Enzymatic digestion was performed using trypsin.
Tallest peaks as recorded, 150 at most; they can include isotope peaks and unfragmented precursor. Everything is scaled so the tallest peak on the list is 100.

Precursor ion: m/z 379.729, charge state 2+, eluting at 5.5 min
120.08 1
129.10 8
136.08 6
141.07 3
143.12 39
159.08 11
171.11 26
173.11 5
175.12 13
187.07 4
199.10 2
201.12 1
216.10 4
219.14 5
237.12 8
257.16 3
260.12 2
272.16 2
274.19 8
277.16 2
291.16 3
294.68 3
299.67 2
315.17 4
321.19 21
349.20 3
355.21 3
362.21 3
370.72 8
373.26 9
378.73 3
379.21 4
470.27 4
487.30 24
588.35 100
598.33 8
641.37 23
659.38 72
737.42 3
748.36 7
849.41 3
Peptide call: VATNVVR
Certainty: firm, 99%
Molecular formula: C32H59N11O10; Calculated monoisotopic mass: 757.4446 Da; Matched intensity: 79%; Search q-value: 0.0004; Neutral mass: 757.443 Da; Order not fixed by the main ion series: none
Annotation: 175.12 (y(1)); 274.19 (y(2)); 373.26 (y(3)); 487.30 (y(4)); 588.35 (y(5)); 294.68 (y(5)++); 659.38 (y(6)); 171.11 (b(2)); 272.16 (b(3)); 257.16 (y(2)-NH3); 470.27 (y(4)-NH3); 641.37 (y(6)-H2O); 321.19 (y(6)-H2O++); 143.12 (a(2)); 370.72 (parent-H2O++); 216.10 (internal TN); 315.17 (internal TNV)